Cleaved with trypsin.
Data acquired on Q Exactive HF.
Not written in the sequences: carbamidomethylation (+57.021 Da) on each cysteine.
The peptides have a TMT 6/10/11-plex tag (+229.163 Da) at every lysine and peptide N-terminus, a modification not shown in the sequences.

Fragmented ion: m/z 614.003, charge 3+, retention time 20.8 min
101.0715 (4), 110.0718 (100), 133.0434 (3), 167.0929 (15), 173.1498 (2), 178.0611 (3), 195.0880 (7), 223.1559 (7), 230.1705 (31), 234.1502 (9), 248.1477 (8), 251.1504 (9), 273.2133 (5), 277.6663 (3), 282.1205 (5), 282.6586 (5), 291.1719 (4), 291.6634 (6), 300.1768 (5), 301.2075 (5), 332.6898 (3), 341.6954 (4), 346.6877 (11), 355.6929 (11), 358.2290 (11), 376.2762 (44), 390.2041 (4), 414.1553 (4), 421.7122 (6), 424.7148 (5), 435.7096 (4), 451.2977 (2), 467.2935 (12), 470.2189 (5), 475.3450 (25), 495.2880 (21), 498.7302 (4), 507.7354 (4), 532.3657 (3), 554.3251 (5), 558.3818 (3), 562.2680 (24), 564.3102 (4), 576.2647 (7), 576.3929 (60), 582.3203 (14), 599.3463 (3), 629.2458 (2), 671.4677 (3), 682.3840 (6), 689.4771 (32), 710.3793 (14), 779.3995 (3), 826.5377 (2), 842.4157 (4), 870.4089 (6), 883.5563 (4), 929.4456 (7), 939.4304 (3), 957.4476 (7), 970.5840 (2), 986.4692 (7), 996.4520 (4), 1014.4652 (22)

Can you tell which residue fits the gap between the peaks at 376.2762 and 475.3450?
The residue mass of valine (V) is 99.0684, which matches the gap of 99.0688.

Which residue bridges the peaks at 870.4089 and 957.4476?
Observed difference: 87.0387. Matching residue: serine (S). Residue mass: 87.0320.

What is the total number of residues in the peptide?
Number of residues: 13.

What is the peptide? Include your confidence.
1. AGHSQCSGHLTVK (0.99)

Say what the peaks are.
101.0715 is immonium Q | 110.0718 is immonium H | 133.0434 is immonium C(cam) | 167.0929 is int(GH-CO) | 195.0880 is int(GH) | 223.1559 is int(HL-CO) | 230.1705 is intact tag | 248.1477 is b3++ | 251.1504 is int(HL) | 273.2133 is a1 | 282.1205 is int(GHS) | 282.6586 is b4-H2O++ | 291.6634 is b4++ | 301.2075 is b1 | 346.6877 is b5-H2O++ | 355.6929 is b5++ | 358.2290 is b2 | 376.2762 is y1 | 435.7096 is b6++ | 467.2935 is a3 | 470.2189 is b7-H2O++ | 475.3450 is y2 | 495.2880 is b3 | 498.7302 is b8-H2O++ | 507.7354 is b8++ | 554.3251 is a4 | 558.3818 is y3-H2O | 564.3102 is b4-H2O | 576.2647 is b9++ | 576.3929 is y3 | 582.3203 is b4 | 671.4677 is y4-H2O | 682.3840 is a5 | 689.4771 is y4 | 710.3793 is b5 | 826.5377 is y5 | 842.4157 is a6 | 870.4089 is b6 | 883.5563 is y6 | 929.4456 is a7 | 939.4304 is b7-H2O | 957.4476 is b7 | 970.5840 is y7 | 986.4692 is a8 | 996.4520 is b8-H2O | 1014.4652 is b8